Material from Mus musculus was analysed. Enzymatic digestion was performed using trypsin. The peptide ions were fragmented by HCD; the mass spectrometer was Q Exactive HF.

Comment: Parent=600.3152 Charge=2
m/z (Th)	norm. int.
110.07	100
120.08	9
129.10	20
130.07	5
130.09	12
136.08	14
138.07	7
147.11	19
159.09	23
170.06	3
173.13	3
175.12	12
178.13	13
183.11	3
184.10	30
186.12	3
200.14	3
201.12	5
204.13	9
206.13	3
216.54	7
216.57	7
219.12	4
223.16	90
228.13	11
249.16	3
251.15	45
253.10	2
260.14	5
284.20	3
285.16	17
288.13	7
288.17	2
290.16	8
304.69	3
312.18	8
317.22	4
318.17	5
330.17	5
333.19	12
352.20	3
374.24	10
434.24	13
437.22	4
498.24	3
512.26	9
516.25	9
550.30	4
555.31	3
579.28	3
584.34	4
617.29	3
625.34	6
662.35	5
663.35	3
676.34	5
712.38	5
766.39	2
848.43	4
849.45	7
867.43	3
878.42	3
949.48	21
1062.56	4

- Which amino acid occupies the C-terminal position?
  Lysine, written K.

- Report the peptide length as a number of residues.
  Peptide length = 8 residues.

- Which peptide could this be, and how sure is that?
  HITWK(succ)TWK, 99%

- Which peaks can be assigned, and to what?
  110.07 Imm-H | 223.16 a2 | 251.15 b2 | 159.09 Imm-W | 949.48 y6 | 129.10 y1-H2O | 147.11 y1 | 434.24 y3 | 333.19 y2 | 130.09 y1-NH3 | 516.25 TWK(succ) internal | 288.13 TW internal | 662.35 y4 | 260.14 TW-CO internal | 330.17 K(succ)T internal | 848.43 y5 | 1062.56 y7 | 617.29 TWK(succ)T internal | 352.20 b3 | 498.24 TWK(succ)-H2O internal | 867.43 b6 | 766.39 b5

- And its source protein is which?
  NIF3-like protein 1 (Nif3l1, Q9EQ80), residues 101 to 108 (not unique: other genes encoding it, 1).

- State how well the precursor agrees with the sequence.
  The calculated m/z is 600.3140, so the error is +2.0 ppm.

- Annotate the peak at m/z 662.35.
  m/z 662.35 = y4; the last 4 residues (KTWK), charge 1+.

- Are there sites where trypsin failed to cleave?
  Missed cleavages: none.